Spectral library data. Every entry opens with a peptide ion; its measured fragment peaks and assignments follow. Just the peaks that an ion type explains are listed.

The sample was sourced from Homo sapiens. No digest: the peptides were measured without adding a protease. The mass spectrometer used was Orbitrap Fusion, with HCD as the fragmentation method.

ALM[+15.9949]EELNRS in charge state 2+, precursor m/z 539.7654
• (747.371 999) y6
• (157.135 689) a2
• (86.097 605) imm. L/I
• (894.408 567) y7
• (447.708 561) y7++
• (489.283 458) y4
• (618.327 455) y5
• (830.408 438) y7-CH4SO
• (487.247 395) b8++
• (185.130 324) b2
• (376.197 235) y3
• (332.167 168) b3
• (507.770 162) precursor-CH4SO++
• (415.708 145) y7-CH4SO++
• (729.360 118) y6-H2O
• (262.154 109) y2
• (277.088 99) int M[+15.9949]E
• (504.250 85) y8++
• (531.256 84) precursor-NH3++
• (703.340 81) b6
• (530.766 77) precursor-H2O++
• (590.256 76) b5
• (84.045 71) imm. E-H2O
• (359.171 71) y3-NH3
• (406.132 64) int M[+15.9949]EE
• (268.168 61) b3-CH4SO
• (600.317 60) y5-H2O
• (461.212 57) b4
• (245.127 53) y2-NH3
• (249.093 49) int M[+15.9949]E-CO
• (438.702 48) y7-H2O++
• (259.095 42) int EE
• (259.077 40) int M[+15.9949]E-H2O
• (478.734 36) b8-NH3++
• (102.056 33) imm. E
• (472.252 32) y4-NH3
• (261.128 27) int LM[+15.9949]
• (513.283 24) int ELNR
• (87.056 24) imm. N
• (433.214 23) a4
• (876.389 23) y7-H2O
• (384.238 22) int LNR
• (228.135 22) int LN
• (601.299 21) y5-NH3
Estimated confidence: 99%

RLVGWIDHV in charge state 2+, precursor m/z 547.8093
• (110.072 999) imm. H
• (86.097 896) imm. L/I
• (840.482 630) b7
• (255.148 177) y2
• (489.275 176) b8++
• (118.087 170) y1
• (584.373 167) a5
• (612.368 161) b5
• (697.459 156) a6
• (538.804 126) precursor-H2O++
• (725.454 90) b6
• (823.458 79) b7-NH3
• (426.287 74) b4
• (370.177 69) y3
• (595.341 64) b5-NH3
• (88.040 56) imm. D
• (369.264 44) b3
• (159.092 44) imm. W
Estimated confidence: 99%